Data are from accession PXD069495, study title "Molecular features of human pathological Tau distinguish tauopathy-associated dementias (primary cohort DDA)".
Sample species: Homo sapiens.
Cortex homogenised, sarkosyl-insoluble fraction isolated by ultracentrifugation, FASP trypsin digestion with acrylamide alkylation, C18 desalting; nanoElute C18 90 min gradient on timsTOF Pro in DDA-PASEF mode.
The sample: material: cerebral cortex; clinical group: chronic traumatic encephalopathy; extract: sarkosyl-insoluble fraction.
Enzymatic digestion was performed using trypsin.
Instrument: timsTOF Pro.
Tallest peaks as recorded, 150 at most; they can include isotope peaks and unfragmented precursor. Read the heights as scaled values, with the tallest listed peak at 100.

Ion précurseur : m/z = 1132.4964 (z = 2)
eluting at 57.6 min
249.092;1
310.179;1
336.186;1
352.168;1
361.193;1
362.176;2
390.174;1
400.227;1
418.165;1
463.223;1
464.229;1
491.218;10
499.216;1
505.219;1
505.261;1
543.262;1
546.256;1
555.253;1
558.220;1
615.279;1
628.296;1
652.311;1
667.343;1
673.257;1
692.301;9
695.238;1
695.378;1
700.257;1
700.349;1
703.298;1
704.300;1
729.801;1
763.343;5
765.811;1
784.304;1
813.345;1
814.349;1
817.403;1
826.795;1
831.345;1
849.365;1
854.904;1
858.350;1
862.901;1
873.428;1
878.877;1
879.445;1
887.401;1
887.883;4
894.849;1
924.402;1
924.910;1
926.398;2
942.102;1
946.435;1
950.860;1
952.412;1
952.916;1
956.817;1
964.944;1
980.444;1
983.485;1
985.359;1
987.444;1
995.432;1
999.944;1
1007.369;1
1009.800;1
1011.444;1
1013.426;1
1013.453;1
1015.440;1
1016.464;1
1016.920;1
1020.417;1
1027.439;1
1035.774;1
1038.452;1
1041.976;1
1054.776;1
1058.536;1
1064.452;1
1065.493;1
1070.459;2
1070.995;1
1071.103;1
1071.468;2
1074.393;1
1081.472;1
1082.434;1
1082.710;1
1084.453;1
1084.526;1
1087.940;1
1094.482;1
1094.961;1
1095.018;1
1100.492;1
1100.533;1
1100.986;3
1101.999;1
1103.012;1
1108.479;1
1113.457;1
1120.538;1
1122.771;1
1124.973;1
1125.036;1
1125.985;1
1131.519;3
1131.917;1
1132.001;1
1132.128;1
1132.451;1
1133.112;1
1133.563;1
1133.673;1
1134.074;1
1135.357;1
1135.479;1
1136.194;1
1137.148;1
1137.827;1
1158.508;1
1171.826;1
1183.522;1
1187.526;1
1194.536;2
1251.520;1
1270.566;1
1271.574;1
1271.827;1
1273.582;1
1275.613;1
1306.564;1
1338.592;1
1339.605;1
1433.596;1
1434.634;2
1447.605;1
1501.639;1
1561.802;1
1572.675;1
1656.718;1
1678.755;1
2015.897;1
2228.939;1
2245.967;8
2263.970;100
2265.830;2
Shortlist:
#1 TM[Oxidation]IEPDQYSLGSYAPM[Oxidation]SEGR 90%
Chemical formula: C95H146N24O36S2
Mass error: +0.4 ppm
Explained intensity: 22%
Cleavages seen: 12 of 19
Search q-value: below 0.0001
Protein match: Rap guanine nucleotide exchange factor 2 (RAPGEF2, Q9Y4G8)
Measured neutral mass: 2262.978 Da
Order taken from the database: T1-M2, P5-D6, P15-R20
Peak labels:
ion	m/z
b4	491.218
y6	692.301
y7	763.343
b10	1194.536
y10 iso1	1071.468
y10	1070.459
b3	362.176
y8	926.398
b2	249.092
b7	831.345
b14	1572.675
y16++	887.401
y18	2015.897
b9	1081.472
b6	703.298
b12	1338.592
y18-NH3++	999.944
y9	1013.426
y9-H2O	995.432
a4	463.223
prec-CH4SO++	1100.492
y16-NH3++	878.877
b7-H2O	813.345
b7-H2O iso1	814.349
y11	1183.522
y12	1270.566
b13	1501.639
b12 iso1	1339.605